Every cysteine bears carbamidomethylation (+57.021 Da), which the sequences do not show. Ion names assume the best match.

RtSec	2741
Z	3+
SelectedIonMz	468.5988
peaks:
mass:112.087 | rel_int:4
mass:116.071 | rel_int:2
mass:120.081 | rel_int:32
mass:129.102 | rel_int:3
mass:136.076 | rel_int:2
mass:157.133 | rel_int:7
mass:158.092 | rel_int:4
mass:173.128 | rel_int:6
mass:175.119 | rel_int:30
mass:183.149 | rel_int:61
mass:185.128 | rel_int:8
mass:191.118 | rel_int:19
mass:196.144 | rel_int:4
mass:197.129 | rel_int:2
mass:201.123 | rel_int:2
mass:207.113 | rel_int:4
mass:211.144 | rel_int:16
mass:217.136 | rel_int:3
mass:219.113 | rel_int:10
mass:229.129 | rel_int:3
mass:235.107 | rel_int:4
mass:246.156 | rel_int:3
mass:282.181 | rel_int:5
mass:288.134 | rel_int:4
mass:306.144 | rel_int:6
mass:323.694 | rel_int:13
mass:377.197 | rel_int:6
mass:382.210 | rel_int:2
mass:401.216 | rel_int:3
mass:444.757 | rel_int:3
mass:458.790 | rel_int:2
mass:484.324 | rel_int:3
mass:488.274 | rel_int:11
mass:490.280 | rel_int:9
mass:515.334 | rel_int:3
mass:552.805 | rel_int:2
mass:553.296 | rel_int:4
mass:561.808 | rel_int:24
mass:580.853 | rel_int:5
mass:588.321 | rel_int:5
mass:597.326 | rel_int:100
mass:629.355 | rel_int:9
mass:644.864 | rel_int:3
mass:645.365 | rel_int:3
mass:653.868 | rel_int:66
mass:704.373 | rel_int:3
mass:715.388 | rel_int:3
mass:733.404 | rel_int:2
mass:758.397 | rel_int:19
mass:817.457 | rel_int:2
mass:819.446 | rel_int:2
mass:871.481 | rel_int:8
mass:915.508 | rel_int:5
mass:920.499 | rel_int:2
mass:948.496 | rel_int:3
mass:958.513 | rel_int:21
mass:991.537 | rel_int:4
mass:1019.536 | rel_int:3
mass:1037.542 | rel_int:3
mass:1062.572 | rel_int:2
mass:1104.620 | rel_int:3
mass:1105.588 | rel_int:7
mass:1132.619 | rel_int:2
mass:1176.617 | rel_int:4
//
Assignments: 175.119: y1+ | 246.156: y2+ | 377.197: y3+ | 490.280: y4+ | 323.694: y5++ | 444.757: y7++ | 488.274: y8++ | 561.808: y9++ | 597.326: y10++ | 653.868: y11++ | 211.144: b2+ | 282.181: b3+ | 158.092: y1-NH3+ | 229.129: y2-NH3+ | 871.481: y7-NH3+ | 958.513: y8-NH3+ | 1105.588: y9-NH3+ | 552.805: y9-H2O++ | 553.296: y9-NH3++ | 1176.617: y10-NH3+ | 588.321: y10-H2O++ | 644.864: y11-H2O++ | 183.149: a2+ | 157.133: int(LA-CO) | 173.128: int(SI-CO) | 185.128: int(LA) | 191.118: int(AF-CO) | 201.123: int(SI) | 207.113: int(FS-CO) | 219.113: int(AF) | 235.107: int(FS) | 288.134: int(AFS-H2O) | 306.144: int(AFS) | 112.087: immonium R-NH3 | 120.081: immonium F | 645.365: y11-H2O++ M+1
Hits: {"PLAFSIERIMAR": 0.99}
Modified residues: none
Elemental formula: C63H106N18O16S
Error: -0.7 ppm
Share of listed intensity explained: 83%
Measured neutral mass: 1402.775 Da
Residues the ladder does not order: I6-E7

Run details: Method used for fragmentation: HCD. Material: synthetic peptides.